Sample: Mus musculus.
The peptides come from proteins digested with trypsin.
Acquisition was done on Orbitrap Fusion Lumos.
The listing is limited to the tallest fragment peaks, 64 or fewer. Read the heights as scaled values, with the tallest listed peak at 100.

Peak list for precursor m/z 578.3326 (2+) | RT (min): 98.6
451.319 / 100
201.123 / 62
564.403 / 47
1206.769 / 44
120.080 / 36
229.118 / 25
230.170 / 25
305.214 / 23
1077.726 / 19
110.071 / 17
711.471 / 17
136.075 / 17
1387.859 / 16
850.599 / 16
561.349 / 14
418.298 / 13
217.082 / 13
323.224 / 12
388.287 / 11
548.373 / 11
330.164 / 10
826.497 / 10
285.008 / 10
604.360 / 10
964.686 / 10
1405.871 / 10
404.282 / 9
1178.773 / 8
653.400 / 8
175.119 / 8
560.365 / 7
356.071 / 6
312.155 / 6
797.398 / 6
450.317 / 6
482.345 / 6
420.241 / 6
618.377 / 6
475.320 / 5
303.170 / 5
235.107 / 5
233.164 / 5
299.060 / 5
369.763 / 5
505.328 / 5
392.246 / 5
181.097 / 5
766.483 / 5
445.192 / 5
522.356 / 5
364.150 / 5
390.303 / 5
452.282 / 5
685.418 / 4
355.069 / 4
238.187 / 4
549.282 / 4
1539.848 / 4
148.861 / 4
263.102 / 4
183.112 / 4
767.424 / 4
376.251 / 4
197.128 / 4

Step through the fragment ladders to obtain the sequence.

The 2+ precursor at m/z 578.3326 corresponds to a neutral mass of 1154.651 Da.

y series from the C-terminal end, starting value H2O + H+ (19.018):
y1 451.319: +432.301 = K(+304.21)
y2 564.403: +113.084 = L/I
y3 711.471: +147.068 = F
y4 826.497: +115.026 = D
Taking the last y ion from MH+ leaves 329.16 = an unassigned stretch

b-ion series, N-terminus onward, starting at 1.007 (a proton):
b2 229.118: +228.111 = a gap, perhaps D + L/I, or E + V, or M + P
b3 330.164: +101.046 = T
b4 445.192: +115.028 = D
(MH+ - H2O) less the final b ion: 692.46 = an unassigned stretch

These steps get as far as [228.111 Da]TDFLK(+304.21), leaving the gaps open. Read L as L or I.

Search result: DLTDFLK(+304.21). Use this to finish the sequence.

228.111 = DL (calculated 228.111)
Calculated mass 1154.651 Da; observed 1154.651 Da.

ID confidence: very likely
Peak identities: imm(F) (120.080), a2 (201.123), b2 (229.118), tag ion (305.214), b3-H2O (312.155), b3 (330.164), internal TDF (364.150), b4 (445.192), y1 (451.319), y2 (564.403), y3 (711.471), y4 (826.497)